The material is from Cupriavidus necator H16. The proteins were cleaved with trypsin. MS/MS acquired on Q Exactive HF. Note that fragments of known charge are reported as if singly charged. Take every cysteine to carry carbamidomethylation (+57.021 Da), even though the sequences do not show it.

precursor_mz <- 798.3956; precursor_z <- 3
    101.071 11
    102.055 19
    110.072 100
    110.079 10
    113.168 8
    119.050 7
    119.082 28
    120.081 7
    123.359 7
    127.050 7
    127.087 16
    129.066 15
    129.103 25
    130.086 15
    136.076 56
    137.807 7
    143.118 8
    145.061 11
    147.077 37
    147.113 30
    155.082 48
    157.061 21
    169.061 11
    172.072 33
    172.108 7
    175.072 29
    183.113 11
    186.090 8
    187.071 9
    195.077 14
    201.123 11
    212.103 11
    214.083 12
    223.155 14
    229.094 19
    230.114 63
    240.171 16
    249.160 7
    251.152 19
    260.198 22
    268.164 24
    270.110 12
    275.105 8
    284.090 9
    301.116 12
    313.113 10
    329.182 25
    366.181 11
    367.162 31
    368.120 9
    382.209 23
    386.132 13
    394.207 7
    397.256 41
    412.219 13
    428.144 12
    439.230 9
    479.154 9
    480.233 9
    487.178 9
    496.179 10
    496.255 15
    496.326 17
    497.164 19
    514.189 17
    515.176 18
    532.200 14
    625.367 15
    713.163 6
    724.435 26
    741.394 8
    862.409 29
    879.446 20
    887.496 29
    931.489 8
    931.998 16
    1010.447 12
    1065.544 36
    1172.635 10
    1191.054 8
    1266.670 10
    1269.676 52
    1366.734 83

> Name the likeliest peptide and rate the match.
SSGNGEPGINGGPPGDLYVEVHIK, 0.99

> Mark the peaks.
102.055: Imm-E, 110.072: Imm-H, 127.050: internal SG-H2O, 127.087: internal PG-CO, 129.103: y1-H2O, 130.086: y1-NH3, 136.076: Imm-Y, 145.061: internal SG, 147.077: a2, 147.113: y1, 155.082: internal PG, 157.061: b2-H2O, 169.061: internal GE-H2O, 172.072: internal GN, 175.072: b2, 187.071: internal GE, 212.103: internal GGP, 214.083: b3-H2O, 223.155: internal HI-CO, 229.094: internal GNG, 251.152: internal HI, 260.198: y2, 268.164: internal PGI, 270.110: internal PGD, 301.116: internal NGE, 367.162: internal PPGD, 382.209: internal PGIN, 386.132: b5-NH3, 397.256: y3, 439.230: internal PGING, 496.255: internal PGINGG, 496.326: y4, 514.189: b6-H2O, 515.176: b6-NH3, 532.200: b6, 625.367: y5, 724.435: y6, 887.496: y7, 931.489: y18²⁺, 931.998: y18²⁺ 13C, 1172.635: y10, 1269.676: y11, 1366.734: y12

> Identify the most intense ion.
m/z: 110.072 | Ion: Imm-H | Description: the immonium ion of histidine

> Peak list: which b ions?
b2 and b6.

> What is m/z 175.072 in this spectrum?
The signal at m/z 175.072 is annotated b2: the first 2 residues (SS), charge 1+.

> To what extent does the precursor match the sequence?
theoretical_mz=798.3959; error=-0.4 ppm.